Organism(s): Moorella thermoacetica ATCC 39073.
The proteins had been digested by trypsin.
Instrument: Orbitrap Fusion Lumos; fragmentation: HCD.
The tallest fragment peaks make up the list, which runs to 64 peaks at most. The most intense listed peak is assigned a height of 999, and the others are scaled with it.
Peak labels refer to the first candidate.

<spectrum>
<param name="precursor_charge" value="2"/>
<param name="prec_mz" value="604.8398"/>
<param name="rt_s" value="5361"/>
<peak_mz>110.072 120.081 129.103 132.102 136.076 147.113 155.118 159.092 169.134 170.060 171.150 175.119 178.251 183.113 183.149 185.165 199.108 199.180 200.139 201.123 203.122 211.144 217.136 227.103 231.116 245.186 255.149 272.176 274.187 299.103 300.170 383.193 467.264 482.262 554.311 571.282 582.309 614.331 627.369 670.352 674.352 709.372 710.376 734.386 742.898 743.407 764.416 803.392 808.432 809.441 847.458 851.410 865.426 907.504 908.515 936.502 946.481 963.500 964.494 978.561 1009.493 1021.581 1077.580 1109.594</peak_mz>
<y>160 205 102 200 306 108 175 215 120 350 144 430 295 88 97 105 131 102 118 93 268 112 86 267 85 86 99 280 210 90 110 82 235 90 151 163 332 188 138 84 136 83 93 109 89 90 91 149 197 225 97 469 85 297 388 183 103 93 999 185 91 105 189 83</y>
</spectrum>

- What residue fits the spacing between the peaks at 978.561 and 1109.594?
  The match is methionine (M): gap 131.033, residue mass 131.040.

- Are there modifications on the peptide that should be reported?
  Negative.

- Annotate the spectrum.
  132.10 (y1 +L); 245.19 (y2 +I); 627.37 (y6); 978.56 (y9 +TLH); 1109.59 (y10 +M); 231.12 (b2 +VM); 582.31 (b5 +TLH); 851.41 (b8 +PGD); 964.49 (b9 +L); 1077.58 (b10 +I); 946.48 (b9-H2O); 203.12 (a2); 554.31 (a5); 936.50 (a9); 383.19 (internal PGDL); 110.07 (immonium H)

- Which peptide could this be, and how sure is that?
  VMTLHPGDLIL
Estimated probability: 0.99

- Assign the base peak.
  m/z 964.494: b9, the first 9 residues (VMTLHPGDL), charge 1+.

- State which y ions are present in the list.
  y1, y2, y6, y9 and y10.